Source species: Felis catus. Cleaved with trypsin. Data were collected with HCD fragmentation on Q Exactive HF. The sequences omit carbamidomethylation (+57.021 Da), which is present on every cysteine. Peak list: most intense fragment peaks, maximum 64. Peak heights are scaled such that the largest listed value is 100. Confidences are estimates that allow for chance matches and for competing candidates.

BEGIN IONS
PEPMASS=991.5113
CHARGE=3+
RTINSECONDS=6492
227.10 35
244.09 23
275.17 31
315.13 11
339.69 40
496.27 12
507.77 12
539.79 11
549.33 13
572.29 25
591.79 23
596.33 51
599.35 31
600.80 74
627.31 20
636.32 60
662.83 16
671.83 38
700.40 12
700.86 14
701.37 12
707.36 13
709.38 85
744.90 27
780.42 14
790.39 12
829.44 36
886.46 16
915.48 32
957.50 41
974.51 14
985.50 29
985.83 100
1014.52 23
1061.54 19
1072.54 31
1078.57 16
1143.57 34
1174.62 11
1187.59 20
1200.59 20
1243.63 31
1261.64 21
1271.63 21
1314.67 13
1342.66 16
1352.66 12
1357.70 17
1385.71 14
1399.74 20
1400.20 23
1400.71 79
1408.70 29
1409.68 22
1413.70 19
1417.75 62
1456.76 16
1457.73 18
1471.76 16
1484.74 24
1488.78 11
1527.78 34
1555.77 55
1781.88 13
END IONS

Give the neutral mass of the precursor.
2971.512 Da, from (m/z − 1.00728) × 3.

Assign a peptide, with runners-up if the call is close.
RLSLETEGAGEGAAAAAPELSALEEAFRR (confidence 99%)

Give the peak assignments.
[(549.33, "y(4)"), (275.17, "y(4)²⁺"), (339.69, "y(5)²⁺"), (496.27, "y(8)²⁺"), (1078.57, "y(9)"), (539.79, "y(9)²⁺"), (596.33, "y(10)²⁺"), (1417.75, "y(12)"), (709.38, "y(12)²⁺"), (1488.78, "y(13)"), (744.90, "y(13)²⁺"), (780.42, "y(14)²⁺"), (915.48, "y(18)²⁺"), (1072.54, "y(22)²⁺"), (1187.59, "y(24)²⁺"), (1408.70, "y(28)²⁺"), (599.35, "b(5)"), (700.40, "b(6)"), (829.44, "b(7)"), (886.46, "b(8)"), (957.50, "b(9)"), (1014.52, "b(10)"), (507.77, "b(10)²⁺"), (1143.57, "b(11)"), (572.29, "b(11)²⁺"), (1200.59, "b(12)"), (600.80, "b(12)²⁺"), (1271.63, "b(13)"), (636.32, "b(13)²⁺"), (1342.66, "b(14)"), (671.83, "b(14)²⁺"), (1413.70, "b(15)"), (707.36, "b(15)²⁺"), (1484.74, "b(16)"), (1555.77, "b(17)"), (1781.88, "b(19)"), (790.39, "y(6)-NH3"), (974.51, "y(8)-NH3"), (1061.54, "y(9)-NH3"), (1174.62, "y(10)-NH3"), (1399.74, "y(12)-H2O"), (1400.71, "y(12)-NH3"), (700.86, "y(12)-NH3²⁺"), (1471.76, "y(13)-NH3"), (1400.20, "y(28)-NH3²⁺"), (591.79, "b(12)-H2O²⁺"), (627.31, "b(13)-H2O²⁺"), (662.83, "b(14)-H2O²⁺"), (1243.63, "a(13)"), (1314.67, "a(14)"), (1385.71, "a(15)"), (1527.78, "a(17)"), (985.50, "precursor-H2O³⁺"), (985.83, "precursor-NH3³⁺"), (227.10, "int PE"), (244.09, "int GEG"), (315.13, "int EGAG")]

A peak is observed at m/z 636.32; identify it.
The identity of the m/z 636.32 peak is b(13)²⁺: the first 13 residues (RLSLETEGAGEGA), charge 2+.

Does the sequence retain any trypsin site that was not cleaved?
2, after R1 and R28.

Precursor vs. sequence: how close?
With a calculated m/z of 991.5073, the error comes to +4.1 ppm.